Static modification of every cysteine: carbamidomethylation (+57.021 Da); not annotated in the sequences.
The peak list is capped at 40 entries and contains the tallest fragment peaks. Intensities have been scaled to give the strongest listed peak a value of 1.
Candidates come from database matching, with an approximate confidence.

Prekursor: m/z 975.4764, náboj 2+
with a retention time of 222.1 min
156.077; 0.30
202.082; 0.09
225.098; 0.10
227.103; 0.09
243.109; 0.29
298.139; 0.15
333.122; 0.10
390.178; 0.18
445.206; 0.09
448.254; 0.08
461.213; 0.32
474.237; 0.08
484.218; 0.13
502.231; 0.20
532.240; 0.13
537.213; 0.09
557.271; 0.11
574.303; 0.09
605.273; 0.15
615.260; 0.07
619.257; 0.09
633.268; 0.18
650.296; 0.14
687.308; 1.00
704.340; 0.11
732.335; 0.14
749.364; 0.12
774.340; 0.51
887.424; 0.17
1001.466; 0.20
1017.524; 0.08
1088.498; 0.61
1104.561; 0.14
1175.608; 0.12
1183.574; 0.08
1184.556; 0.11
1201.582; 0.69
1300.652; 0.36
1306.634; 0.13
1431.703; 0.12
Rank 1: LGFSNMVLSNLSPEAFSH (almost certain)
Monoisotopic mass: 1948.9353 Da | Precursor error: +1.5 ppm | Intensity explained: 82% | From protein: Serine/threonine-protein kinase TAO1 (TAOK1, Q7L7X3) | Neutral mass: 1948.938 Da
Peaks accounted for: y6 (687.308), y11 (1201.582), y10 (1088.498), y7 (774.340), y12 (1300.652), y4 (461.213), y1 (156.077), y2 (243.109), y9 (1001.466), b5-NH3 (502.231), b6-NH3 (633.268), y3 (390.178), y8 (887.424), PEA internal (298.139), b6 (650.296), b7-NH3 (732.335), PEAFS internal (532.240), b7 (749.364), y13 (1431.703), y11-NH3 (1184.556), SNM internal (333.122), y2-H2O (225.098), PE internal (227.103), SN internal (202.082), PEAF internal (445.206), y11-H2O (1183.574)

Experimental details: The sample material stems from Homo sapiens. The sample: strain: LoVo. Note that fragmentation was by HCD.